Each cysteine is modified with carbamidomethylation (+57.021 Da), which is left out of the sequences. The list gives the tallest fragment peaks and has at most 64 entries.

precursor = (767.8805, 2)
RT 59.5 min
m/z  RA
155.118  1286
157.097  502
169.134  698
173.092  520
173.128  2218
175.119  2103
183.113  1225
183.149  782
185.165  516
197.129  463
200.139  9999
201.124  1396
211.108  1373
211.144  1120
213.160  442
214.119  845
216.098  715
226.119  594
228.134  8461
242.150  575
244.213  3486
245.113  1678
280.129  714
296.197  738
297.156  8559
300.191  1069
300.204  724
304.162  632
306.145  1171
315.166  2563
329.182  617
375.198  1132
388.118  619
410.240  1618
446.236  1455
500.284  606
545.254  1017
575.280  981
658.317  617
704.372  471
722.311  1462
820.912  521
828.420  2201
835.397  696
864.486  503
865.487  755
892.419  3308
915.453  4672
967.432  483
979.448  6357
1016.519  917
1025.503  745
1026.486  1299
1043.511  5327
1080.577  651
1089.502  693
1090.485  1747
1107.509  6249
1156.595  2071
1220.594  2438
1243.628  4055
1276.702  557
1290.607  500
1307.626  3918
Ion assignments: 175.119 -> y1 +R | 304.162 -> y2 +E | 375.198 -> y3 +A | 446.236 -> y4 +A | 575.280 -> y5 +E | 722.311 -> y6 +M[Oxidation] | 835.397 -> y7 +L | 892.419 -> y8 +G | 979.448 -> y9 +S | 1107.509 -> y10 +Q | 1220.594 -> y11 +I | 1307.626 -> y12 +S | 228.134 -> b2 +NL | 315.166 -> b3 +S | 658.317 -> y6-CH4SO | 828.420 -> y8-CH4SO | 915.453 -> y9-CH4SO | 1043.511 -> y10-CH4SO | 1089.502 -> y10-H2O | 1090.485 -> y10-NH3 | 545.254 -> y10-H2O(2+) | 1156.595 -> y11-CH4SO | 1243.628 -> y12-CH4SO | 1290.607 -> y12-NH3 | 211.108 -> b2-NH3 | 297.156 -> b3-H2O | 410.240 -> b4-H2O | 200.139 -> a2 | 173.128 -> internal LS-CO | 183.113 -> internal LS-H2O | 201.124 -> internal LS | 216.098 -> internal QS | 242.150 -> internal IQ | 329.182 -> internal SIQ
Leading candidate: NLSIQSGLM[Oxidation]EAAER
Posterior probability: 99%
PTMs: oxidation on M9; Calculated mass: 1533.7457 Da; Intensity explained: 78%; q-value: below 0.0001; Precursor neutral mass: 1533.746 Da; Residues the ladder does not order: N1-L2

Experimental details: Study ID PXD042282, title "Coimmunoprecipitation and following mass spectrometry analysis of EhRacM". Sample from Entamoeba histolytica HM-1:IMSS. Recorded for this sample: strain: HM-1:IMSS; material: trophozoites; genotype: empty vector (pEhEx-HA mock); treatment: DSP crosslinking; medium: BIS medium; extract: anti-HA co-immunoprecipitation eluate. The digesting enzyme was trypsin. MS instrument: Orbitrap Fusion Lumos.